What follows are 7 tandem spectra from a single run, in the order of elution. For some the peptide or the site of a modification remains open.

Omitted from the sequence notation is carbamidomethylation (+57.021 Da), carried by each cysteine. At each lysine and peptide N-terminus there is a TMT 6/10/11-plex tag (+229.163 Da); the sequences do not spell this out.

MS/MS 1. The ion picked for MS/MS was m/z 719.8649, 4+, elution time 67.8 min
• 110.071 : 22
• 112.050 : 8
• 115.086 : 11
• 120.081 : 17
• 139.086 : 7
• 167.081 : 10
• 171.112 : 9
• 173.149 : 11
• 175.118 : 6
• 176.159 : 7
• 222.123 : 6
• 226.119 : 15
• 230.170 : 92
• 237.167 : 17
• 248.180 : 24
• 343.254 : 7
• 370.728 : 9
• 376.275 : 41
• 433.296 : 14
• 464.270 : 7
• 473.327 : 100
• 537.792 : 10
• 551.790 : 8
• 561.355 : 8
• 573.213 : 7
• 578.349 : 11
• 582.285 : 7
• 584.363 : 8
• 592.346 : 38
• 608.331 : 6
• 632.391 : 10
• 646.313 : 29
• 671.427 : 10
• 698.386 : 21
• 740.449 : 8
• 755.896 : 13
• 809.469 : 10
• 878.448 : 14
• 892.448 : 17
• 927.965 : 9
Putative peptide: FSGFSAKPNNSGEAPSS[Phospho]PTPK via the M+2 peak [possible, 45%]; alternatively FSGFSAKPN[Deamidated]NS[Phospho]GEAPSSPTPK via the M+1 peak [unlikely, 10%]
Precursor neutral mass: 2875.430 Da (M+2 peak)
What each peak is (best match):
- 376.275: y1
- 473.327: y2
- 237.167: y2^2
- 671.427: y4
- 464.270: b2
- 592.346: b7^2
- 740.449: y5-H3PO4
- 370.728: y5-H3PO4^2
- 120.081: imm F
- 230.170: whole tag

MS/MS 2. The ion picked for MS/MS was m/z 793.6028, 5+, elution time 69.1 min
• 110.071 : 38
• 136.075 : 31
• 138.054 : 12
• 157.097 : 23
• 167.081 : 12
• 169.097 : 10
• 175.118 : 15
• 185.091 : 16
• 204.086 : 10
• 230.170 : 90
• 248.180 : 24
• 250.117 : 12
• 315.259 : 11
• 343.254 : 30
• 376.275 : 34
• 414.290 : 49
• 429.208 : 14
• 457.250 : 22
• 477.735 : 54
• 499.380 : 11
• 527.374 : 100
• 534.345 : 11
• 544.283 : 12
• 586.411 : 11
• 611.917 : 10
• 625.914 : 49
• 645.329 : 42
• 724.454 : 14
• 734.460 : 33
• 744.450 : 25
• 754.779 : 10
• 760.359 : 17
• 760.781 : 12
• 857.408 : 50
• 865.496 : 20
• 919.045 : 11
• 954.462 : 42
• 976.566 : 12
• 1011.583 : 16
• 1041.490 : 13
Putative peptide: LALPPATKPATTSEGGATSPTS[Phospho]PSYSPPDTSPANR via the M+1 peak [unlikely, 30%]; alternatively LALPPATKPATTSEGGATS[Phospho]PTSPSYSPPDTSPANR via the M+1 peak [unlikely, 25%]; alternatively LALPPATKPATTSEGGATSPTSPS[Phospho]YSPPDTSPANR via the M+1 peak [unlikely, 15%]; alternatively LALPPATKPATTSEGGATSPT[Phospho]SPSYSPPDTSPANR via the M+1 peak [unlikely, 5%]
The doubt is over which residue is modified.
Precursor neutral mass: 3962.978 Da (M+1 peak)
What each peak is (best match):
- 175.118: y1
- 457.250: y4
- 544.283: y5
- 645.329: y6
- 760.359: y7
- 857.408: y8
- 429.208: y8^2
- 954.462: y9
- 477.735: y9^2
- 1041.490: y10
- 343.254: b1
- 414.290: b2
- 527.374: b3
- 625.914: b8^2
- 919.045: b14^2
- 1011.583: b17^2
- 315.259: a1
- 499.380: a3
- 157.097: internal SP-CO
- 167.081: internal SP-H2O
- 169.097: internal PA
- 185.091: internal SP
- 724.454: internal PPATK
- 136.075: imm Y
- 230.170: whole tag

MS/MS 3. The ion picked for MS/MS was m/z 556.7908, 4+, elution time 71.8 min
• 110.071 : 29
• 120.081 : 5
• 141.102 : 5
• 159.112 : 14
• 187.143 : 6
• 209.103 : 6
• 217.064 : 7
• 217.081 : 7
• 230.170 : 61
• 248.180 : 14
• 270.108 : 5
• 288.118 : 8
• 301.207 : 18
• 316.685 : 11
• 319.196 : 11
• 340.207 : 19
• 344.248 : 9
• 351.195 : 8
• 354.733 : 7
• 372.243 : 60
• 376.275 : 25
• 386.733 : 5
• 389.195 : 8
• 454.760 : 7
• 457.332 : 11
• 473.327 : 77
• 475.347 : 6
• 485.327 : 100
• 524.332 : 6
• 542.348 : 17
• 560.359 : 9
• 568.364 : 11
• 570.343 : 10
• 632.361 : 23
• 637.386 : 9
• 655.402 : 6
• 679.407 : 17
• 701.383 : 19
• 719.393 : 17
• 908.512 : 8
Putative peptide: AALM[Oxidation]SVADTLGTAHS[Phospho]PK [confident, 99%]
Elemental formula: C87[13C]8H161N22[15N]2O32PS
Calculated mass: 2223.1376 Da
Backbone bonds with an ion: 8 of 16
Organism: Homo sapiens
Precursor neutral mass: 2223.134 Da
Stretches of unproven order: V6-A13, H14-S15
What each peak is:
- 376.275: y1
- 473.327: y2
- 389.195: y4^2
- 301.207: b1
- 372.243: b2
- 485.327: b3
- 632.361: b4
- 719.393: b5
- 542.348: y3-H3PO4
- 679.407: y4-H3PO4
- 340.207: y4-H3PO4^2
- 908.512: y7-H3PO4
- 454.760: y7-H3PO4^2
- 568.364: b4-CH4SO
- 701.383: b5-H2O
- 344.248: a2
- 457.332: a3
- 209.103: internal AH
- 217.081: internal DT
- 270.108: internal ADT-H2O
- 288.118: internal ADT
- 110.071: imm H
- 230.170: whole tag

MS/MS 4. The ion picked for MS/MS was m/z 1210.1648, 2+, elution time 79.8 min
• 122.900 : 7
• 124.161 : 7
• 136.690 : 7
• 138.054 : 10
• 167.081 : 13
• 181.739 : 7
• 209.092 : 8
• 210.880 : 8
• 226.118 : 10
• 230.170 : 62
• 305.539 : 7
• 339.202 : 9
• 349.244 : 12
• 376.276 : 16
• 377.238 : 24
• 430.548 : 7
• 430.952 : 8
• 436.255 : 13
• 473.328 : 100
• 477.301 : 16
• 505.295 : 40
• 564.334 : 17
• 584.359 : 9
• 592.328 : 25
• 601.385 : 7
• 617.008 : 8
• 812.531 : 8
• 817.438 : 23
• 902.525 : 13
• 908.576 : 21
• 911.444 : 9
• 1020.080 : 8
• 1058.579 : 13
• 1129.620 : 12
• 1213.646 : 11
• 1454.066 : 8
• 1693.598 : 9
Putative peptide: FQSPQIQATIS[Phospho]PPLQPK via the M+1 peak [probable, 90%]; alternatively FQSPQIQAT[Phospho]ISPPLQPK via the M+1 peak [unlikely, 10%]
The doubt is over which residue is modified.
Elemental formula: C102[13C]8H179N24[15N]2O32P
Calculated mass: 2417.3125 Da
Backbone bonds with an ion: 10 of 16
Organism: Homo sapiens
Precursor neutral mass: 2418.315 Da (M+1 peak)
Stretches of unproven order: P4-Q5, I6-Q7, T9-S11, P12-L14
What each peak is (best match):
- 376.276: y1
- 473.328: y2
- 601.385: y3
- 908.576: y6
- 377.238: b1
- 505.295: b2
- 592.328: b3
- 817.438: b5
- 1058.579: b7
- 1129.620: b8
- 584.359: y3-NH3
- 1213.646: b9-NH3
- 349.244: a1
- 477.301: a2
- 564.334: a3
- 226.118: internal PQ
- 339.202: internal PQI
- 436.255: internal PPLQ
- 230.170: whole tag

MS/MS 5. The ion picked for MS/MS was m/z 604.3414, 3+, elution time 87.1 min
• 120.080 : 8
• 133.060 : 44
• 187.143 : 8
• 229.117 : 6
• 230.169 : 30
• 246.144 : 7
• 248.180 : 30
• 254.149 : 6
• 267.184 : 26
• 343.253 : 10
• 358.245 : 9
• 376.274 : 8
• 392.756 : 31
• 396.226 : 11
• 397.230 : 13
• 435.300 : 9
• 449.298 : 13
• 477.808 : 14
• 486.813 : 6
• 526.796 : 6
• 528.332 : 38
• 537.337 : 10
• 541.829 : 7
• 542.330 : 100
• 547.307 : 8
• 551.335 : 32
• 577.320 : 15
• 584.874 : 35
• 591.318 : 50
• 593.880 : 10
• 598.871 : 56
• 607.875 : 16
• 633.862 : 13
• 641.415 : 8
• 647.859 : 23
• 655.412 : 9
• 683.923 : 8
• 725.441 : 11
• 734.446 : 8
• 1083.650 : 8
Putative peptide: KQS[Phospho]LGELIGTLN [confident, 99%]
Elemental formula: C71[13C]8H138N17[15N]2O26P
Calculated mass: 1810.0007 Da
Backbone bonds with an ion: 6 of 11
Organism: Homo sapiens
Precursor neutral mass: 1810.002 Da
Stretches of unproven order: K1-Q2, S3-G5, I8-T10
What each peak is:
- 133.060: y1
- 246.144: y2
- 358.245: b2^2
- 526.796: b5^2
- 591.318: b6^2
- 647.859: b7^2
- 229.117: y2-NH3
- 392.756: b3-H3PO4^2
- 449.298: b4-H3PO4^2
- 477.808: b5-H3PO4^2
- 1083.650: b6-H3PO4
- 542.330: b6-H3PO4^2
- 598.871: b7-H3PO4^2
- 655.412: b8-H3PO4^2
- 683.923: b9-H3PO4^2
- 734.446: b10-H3PO4^2
- 230.169: whole tag

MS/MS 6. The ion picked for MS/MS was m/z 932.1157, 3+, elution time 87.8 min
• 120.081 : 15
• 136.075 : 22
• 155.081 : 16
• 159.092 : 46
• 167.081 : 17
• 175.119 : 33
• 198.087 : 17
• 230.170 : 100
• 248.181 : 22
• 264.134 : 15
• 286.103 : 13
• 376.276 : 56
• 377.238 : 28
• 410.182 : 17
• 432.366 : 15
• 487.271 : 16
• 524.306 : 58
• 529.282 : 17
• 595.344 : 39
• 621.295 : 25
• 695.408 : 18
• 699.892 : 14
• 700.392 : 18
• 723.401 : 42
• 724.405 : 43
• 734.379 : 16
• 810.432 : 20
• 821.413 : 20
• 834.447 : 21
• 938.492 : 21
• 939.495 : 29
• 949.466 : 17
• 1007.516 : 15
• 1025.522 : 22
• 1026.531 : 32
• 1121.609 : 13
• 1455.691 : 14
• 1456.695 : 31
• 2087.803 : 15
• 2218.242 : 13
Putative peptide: FFAQSQSLTPS[Phospho]PGWQSLGSSQSR via the M+2 peak [possible, 55%]; alternatively FFAQSQSLT[Phospho]PSPGWQSLGSSQSR via the M+2 peak [possible, 40%]
The doubt is over which residue is modified.
Organism: Homo sapiens
Precursor neutral mass: 2793.325 Da (M+2 peak)
What each peak is (best match):
- 175.119: y1
- 621.295: y6
- 734.379: y7
- 821.413: y8
- 949.466: y9
- 377.238: b1
- 524.306: b2
- 595.344: b3
- 723.401: b4
- 810.432: b5
- 938.492: b6
- 1025.522: b7
- 1455.691: y14-H3PO4
- 1007.516: b7-H2O
- 695.408: a4
- 155.081: internal PG
- 120.081: imm F
- 159.092: imm W
- 230.170: whole tag
- 724.405: b4+i
- 939.495: b6+i
- 1026.531: b7+i
- 1456.695: y14-H3PO4+i

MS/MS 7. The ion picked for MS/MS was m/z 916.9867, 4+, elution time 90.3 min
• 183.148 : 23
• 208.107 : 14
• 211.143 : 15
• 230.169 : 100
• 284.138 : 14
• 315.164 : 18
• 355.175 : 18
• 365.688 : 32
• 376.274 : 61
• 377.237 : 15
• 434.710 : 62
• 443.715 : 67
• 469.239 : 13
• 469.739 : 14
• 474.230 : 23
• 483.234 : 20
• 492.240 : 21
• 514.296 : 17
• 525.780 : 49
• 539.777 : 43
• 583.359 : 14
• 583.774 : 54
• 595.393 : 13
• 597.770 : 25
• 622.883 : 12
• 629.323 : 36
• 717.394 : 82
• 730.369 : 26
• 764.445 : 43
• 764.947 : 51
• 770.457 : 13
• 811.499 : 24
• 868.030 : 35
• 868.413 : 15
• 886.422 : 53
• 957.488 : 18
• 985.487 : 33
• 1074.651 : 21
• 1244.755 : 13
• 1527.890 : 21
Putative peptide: FHDTSS[Phospho]PLLISGTSAAELPWAVKPEDK via the M+1 peak [possible, 60%]; alternatively FHDTS[Phospho]SPLLISGTSAAELPWAVKPEDK via the M+1 peak [unlikely, 25%]
The doubt is over which residue is modified.
Organism: Homo sapiens
Precursor neutral mass: 3663.918 Da (M+1 peak)
What each peak is (best match):
- 376.274: y1
- 717.394: y4
- 1074.651: y5
- 1244.755: y7
- 622.883: y7^2
- 1527.890: y9
- 764.445: y9^2
- 377.237: b1
- 514.296: b2
- 629.323: b3
- 315.164: b3^2
- 730.369: b4
- 365.688: b4^2
- 597.770: b8^2
- 886.422: b6-H3PO4
- 443.715: b6-H3PO4^2
- 492.240: b7-H3PO4^2
- 183.148: internal PL-CO
- 211.143: internal PL
- 284.138: internal PW
- 355.175: internal PWA
- 811.499: internal PWAVK
- 230.169: whole tag
- 764.947: y9^2+i

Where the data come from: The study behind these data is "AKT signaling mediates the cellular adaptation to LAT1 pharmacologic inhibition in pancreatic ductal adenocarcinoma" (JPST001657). Organism of origin: Homo sapiens. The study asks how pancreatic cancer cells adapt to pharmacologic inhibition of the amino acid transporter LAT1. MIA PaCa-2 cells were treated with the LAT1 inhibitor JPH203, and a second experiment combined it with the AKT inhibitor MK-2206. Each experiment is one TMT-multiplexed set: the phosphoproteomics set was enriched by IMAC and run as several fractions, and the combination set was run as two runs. Digested with trypsin. The mass spectrometer was Q Exactive.